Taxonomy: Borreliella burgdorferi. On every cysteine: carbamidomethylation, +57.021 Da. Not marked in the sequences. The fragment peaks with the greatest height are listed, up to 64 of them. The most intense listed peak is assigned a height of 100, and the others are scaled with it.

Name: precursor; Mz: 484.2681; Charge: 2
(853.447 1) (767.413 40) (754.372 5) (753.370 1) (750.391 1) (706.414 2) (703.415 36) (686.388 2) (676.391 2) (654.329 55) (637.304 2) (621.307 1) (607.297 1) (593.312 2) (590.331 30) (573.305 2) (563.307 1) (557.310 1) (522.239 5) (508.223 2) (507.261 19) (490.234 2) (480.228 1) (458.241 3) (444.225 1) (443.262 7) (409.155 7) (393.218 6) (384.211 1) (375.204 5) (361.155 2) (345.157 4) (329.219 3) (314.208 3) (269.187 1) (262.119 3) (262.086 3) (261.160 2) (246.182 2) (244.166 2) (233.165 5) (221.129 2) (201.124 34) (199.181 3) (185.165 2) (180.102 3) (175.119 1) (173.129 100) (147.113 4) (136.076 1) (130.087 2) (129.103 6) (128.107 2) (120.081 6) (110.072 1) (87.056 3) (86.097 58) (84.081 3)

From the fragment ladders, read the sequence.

Since the precursor at m/z 484.2681 has charge 2+, its neutral mass is 966.522 Da.

Starting from water plus a proton (19.018), the y series reads from the C-terminus:
y1 147.113: +128.095 = K
y2 246.182: +99.069 = V
y3 393.218: +147.036 = M(+15.99)
y4 507.261: +114.043 = N
y5 654.329: +147.068 = F
y6 767.413: +113.084 = L/I
The whole peptide (MH+) lies 200.12 above the last y ion, matching perhaps L/I + S, or T + V (order unknown)

b ions read from the N-terminal end; the starting point is a proton (1.007):
b2 201.124: +200.117 = perhaps L/I + S, or T + V (order unknown)
b3 314.208: +113.084 = L/I

So far the sequence reads (200.117 Da)LFNM[Oxidation]VK, with masses in place of the unread parts. L is written for L/I.

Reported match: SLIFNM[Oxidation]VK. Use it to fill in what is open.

- SL: calculated 200.116, observed 200.117
The peptide's calculated mass is 966.521 Da.

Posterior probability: 0.99
Peaks accounted for: 84.081 is imm. K-NH3 | 86.097 is imm. L/I | 87.056 is imm. N | 120.081 is imm. F | 129.103 is y1-H2O+ | 130.087 is y1-NH3+ | 147.113 is y1+ | 173.129 is a2+ | 201.124 is b2+ | 233.165 is internal-IF-CO | 246.182 is y2+ | 261.160 is internal-IF | 262.086 is internal-NM[Oxidation] | 262.119 is internal-FN | 314.208 is b3+ | 329.219 is y3-CH4SO+ | 361.155 is internal-NM[Oxidation]V | 375.204 is y3-H2O+ | 384.211 is y6++ | 393.218 is y3+ | 409.155 is internal-FNM[Oxidation] | 443.262 is b4-H2O+ | 490.234 is y4-NH3+ | 507.261 is y4+ | 508.223 is internal-FNM[Oxidation]V | 522.239 is internal-IFNM[Oxidation] | 557.310 is b5-H2O+ | 590.331 is y5-CH4SO+ | 637.304 is y5-NH3+ | 654.329 is y5+ | 703.415 is y6-CH4SO+ | 750.391 is y6-NH3+ | 767.413 is y6+